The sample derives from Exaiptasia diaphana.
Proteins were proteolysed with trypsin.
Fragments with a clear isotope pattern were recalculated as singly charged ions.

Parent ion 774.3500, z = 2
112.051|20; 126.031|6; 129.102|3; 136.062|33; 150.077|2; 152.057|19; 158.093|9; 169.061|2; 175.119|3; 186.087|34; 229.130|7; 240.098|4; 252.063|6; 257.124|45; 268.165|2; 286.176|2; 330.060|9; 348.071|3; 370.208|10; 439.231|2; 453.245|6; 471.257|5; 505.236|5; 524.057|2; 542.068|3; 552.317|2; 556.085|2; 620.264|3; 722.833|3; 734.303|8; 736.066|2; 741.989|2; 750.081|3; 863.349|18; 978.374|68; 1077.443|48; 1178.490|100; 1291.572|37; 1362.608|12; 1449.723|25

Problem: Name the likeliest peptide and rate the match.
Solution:
- NAALTVDENDENSR (99%)

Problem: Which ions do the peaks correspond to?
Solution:
175.119,y1
505.236,y4
620.264,y5
734.303,y6
863.349,y7
978.374,y8
1077.443,y9
1178.490,y10
1291.572,y11
1362.608,y12
186.087,b2
257.124,b3
370.208,b4
471.257,b5
169.061,b2-NH3
240.098,b3-NH3
453.245,b5-H2O
552.317,b6-H2O
158.093,a2
229.130,a3
268.165,int. ALT-H2O
286.176,int. ALT

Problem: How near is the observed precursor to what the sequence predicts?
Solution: A theoretical m/z of 774.3502 puts the error at -0.3 ppm.

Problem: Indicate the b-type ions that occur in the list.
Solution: b2, b3, b4 and b5.

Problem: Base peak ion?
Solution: For m/z 1178.490, the assignment is y10: the last 10 residues (TVDENDENSR), charge 1+.